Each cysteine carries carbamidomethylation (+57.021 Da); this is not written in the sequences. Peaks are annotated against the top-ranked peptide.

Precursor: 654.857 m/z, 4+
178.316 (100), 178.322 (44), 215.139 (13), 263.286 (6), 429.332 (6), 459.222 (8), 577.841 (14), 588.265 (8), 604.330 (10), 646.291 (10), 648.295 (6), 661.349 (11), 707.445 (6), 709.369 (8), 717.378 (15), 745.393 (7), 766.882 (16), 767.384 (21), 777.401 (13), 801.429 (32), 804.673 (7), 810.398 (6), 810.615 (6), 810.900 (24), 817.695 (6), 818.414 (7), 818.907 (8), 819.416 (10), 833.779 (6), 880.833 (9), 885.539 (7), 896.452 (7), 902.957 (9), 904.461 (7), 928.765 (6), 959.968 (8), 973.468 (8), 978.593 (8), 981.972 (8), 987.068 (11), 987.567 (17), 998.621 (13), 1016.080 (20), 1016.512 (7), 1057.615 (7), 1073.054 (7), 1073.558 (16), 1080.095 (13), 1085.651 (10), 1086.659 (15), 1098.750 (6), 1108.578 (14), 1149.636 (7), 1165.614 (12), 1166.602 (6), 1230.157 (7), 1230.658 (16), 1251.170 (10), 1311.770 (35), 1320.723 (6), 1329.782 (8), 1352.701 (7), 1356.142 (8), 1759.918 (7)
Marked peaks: 801.429 y22^3; 767.384 z13^2+i; 987.567 c19^2+i; 1073.558 z19^2+i; 766.882 z13^2; 1230.658 c23^2+i; 717.378 y12^2; 1108.578 z20^2; 1080.095 c21^2; 215.139 b2; 998.621 c10; 987.068 c19^2; 1085.651 c11; 646.291 z5+H; 588.265 z4; 959.968 z17^2; 709.369 z12^2; 459.222 z3; 1230.157 c23^2; 818.414 y14^2; 1016.512 z18^2; 885.539 c9; 1073.054 z19^2; 833.779 z23^3; 810.398 z14^2
Match: TLGLALLEGLSDKEALLAFGEHYR, probability 99%
Molecular formula: C119H190N30O36 | Theoretical neutral mass: 2615.3959 Da | Intensity explained: 37% | Backbone bonds with an ion: 14 of 23 | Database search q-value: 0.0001

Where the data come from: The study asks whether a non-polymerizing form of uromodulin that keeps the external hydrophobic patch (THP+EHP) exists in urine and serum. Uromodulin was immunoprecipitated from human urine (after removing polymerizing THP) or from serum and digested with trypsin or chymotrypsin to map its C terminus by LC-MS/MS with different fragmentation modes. Sample details: organism: Homo sapiens; method: Orbitrap Fusion Lumos, trypsin digest, EThcD. Digestion of the proteins employed trypsin. The data were collected using EThcD fragmentation.